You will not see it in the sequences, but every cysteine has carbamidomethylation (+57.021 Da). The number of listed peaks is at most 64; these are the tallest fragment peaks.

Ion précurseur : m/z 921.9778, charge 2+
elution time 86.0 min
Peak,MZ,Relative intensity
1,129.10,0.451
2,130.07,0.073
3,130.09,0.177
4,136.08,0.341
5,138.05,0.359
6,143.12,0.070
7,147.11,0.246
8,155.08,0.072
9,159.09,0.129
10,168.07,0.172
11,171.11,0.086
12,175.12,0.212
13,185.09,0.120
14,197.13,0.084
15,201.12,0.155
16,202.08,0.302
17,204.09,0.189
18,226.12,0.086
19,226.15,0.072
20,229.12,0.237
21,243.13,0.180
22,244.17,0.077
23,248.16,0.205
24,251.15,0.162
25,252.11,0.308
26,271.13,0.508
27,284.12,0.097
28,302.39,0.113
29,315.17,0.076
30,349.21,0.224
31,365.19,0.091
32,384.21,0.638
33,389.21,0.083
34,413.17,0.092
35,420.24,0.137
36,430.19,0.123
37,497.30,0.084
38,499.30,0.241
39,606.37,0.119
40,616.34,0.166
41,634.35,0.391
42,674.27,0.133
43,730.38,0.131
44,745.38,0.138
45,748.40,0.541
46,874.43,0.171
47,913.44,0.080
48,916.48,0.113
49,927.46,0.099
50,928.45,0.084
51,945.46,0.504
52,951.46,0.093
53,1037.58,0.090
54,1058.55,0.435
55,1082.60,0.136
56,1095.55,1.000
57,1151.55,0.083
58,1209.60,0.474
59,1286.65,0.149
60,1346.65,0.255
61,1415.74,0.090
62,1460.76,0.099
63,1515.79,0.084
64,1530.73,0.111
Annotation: 147.11 -> y1 +K, 248.16 -> y2 +T, 349.21 -> y3 +T, 420.24 -> y4 +A, 927.46 -> y8, 1095.55 -> y10 +PA, 1209.60 -> y11 +N, 1346.65 -> y12 +H, 730.38 -> y13^2+ +L, 271.13 -> b2 +(+42.01)-VE, 384.21 -> b3 +L, 497.30 -> b4 +L, 634.35 -> b5 +H, 748.40 -> b6 +N, 916.48 -> b8 +PA, 129.10 -> y1-18, 130.09 -> y1-17, 616.34 -> b5-18, 243.13 -> a2, 201.12 -> internal SL, 251.15 -> internal LH, 252.11 -> internal HN, 365.19 -> internal LHN
Assignment: (+42.01)-VELLHNPAFCSLATTK (confidence 90%)
Chemical formula: C82H131N21O25S
Calculated monoisotopic mass: 1841.9346 Da
Precursor mass error: +3.5 ppm
Matched intensity: 52%
Bond coverage: 10 of 15
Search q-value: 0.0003
Order not fixed by the main ion series: V1-E2, P7-A8, F9-L12

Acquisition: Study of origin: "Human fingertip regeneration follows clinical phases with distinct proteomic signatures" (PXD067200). Organism(s): Homo sapiens. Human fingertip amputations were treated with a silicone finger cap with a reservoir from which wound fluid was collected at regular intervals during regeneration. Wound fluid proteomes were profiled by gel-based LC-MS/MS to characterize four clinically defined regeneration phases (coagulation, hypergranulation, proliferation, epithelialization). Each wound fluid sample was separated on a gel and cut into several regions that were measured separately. Recorded for this sample: material: wound fluid; clinical group: fingertip amputation wound; treatment: silicone finger cap. Digestion of the proteins employed trypsin. The instrument in this experiment was Q Exactive HF.